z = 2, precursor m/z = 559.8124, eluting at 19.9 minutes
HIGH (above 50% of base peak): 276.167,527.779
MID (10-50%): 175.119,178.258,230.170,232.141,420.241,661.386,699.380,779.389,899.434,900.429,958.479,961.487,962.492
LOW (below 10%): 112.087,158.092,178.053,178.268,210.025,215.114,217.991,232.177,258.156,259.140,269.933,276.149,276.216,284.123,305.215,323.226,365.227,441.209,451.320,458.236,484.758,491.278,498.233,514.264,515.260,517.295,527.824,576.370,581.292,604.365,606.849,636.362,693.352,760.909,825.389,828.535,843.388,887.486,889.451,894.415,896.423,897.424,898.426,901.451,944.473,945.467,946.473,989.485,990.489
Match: [TMTpro]-DALGPEGR
Estimated probability: 0.99
Lower-ranked matches: -
PTMs: a TMTpro tag on the N-terminus
Molecular formula: C41[13C]7H80N12[15N]2O16
Theoretical neutral mass: 1117.6052 Da
Mass error: +4.5 ppm
Backbone bonds with an ion: 6 of 7
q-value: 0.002
Protein: Pyruvate kinase PKLR (Pklr, P53657)
Position in protein: 299-306
Taxon: Mus musculus
Fragment annotation:
imm R-NH3	112.087
y1-NH3+	158.092
y1+	175.119
y2-NH3+	215.114
y2+	232.141
internal-GPE	284.123
cleaved tag	305.215
b1+	420.241
y4-NH3+	441.209
y4+	458.236
b2+	491.278
y5-NH3+	498.233
y5+	515.260
a3+	576.370
b3+	604.365
b4+	661.386
y7+	699.380
b6+	887.486

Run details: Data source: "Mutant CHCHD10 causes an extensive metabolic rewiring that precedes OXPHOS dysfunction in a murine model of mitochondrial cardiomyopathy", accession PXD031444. In terms of species, the sample is from Mus musculus. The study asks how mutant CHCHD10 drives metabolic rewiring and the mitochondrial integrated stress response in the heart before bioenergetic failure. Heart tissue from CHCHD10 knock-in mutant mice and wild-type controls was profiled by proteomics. Conditions of this sample: material: heart. Digestion enzyme: trypsin. Recorded with HCD fragmentation (instrument: Orbitrap Fusion Lumos).